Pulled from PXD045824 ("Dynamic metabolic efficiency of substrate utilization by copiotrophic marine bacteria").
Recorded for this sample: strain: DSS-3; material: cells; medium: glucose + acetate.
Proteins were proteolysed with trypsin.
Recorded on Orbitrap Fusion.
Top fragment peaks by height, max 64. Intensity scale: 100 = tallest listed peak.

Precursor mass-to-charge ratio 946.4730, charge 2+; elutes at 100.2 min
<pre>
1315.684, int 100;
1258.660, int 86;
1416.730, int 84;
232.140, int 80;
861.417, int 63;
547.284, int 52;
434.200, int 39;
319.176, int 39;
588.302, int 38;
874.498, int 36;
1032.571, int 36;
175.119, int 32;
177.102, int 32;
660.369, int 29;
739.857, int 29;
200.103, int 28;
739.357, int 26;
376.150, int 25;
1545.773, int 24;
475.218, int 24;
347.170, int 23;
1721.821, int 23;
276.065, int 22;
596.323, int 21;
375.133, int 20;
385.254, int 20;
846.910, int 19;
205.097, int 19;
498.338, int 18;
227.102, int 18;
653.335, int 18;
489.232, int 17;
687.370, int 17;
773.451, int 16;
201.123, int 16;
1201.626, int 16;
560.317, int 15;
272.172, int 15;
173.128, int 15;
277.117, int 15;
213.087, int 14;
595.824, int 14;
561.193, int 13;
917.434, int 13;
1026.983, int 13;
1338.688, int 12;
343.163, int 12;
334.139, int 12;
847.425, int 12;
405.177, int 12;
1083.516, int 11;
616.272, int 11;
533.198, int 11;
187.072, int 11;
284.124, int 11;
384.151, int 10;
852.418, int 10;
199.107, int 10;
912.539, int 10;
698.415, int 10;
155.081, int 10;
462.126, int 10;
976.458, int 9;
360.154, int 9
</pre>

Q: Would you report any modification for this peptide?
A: Modifications to report: none.

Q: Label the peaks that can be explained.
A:
  175.12 y1 +R
  232.14 y2 +G
  434.20 y4 +SD
  547.28 y5 +L
  660.37 y6 +I
  773.45 y7 +L
  874.50 y8 +T
  1032.57 y10 +SA
  1258.66 y12 +PE
  1315.68 y13 +G
  1416.73 y14 +T
  200.10 b3 +AAG
  347.17 b4 +F
  1545.77 b16
  616.27 b7-18
  319.18 a4
  155.08 internal GP
  173.13 internal LS-28
  177.10 internal GF-28
  199.11 internal PE-28
  201.12 internal LS
  205.10 internal GF
  227.10 internal PE
  277.12 internal FE
  284.12 internal GPE
  334.14 internal GFE
  405.18 internal AGFE

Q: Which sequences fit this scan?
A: AAGFETGPESATLILSDGR - high, 99%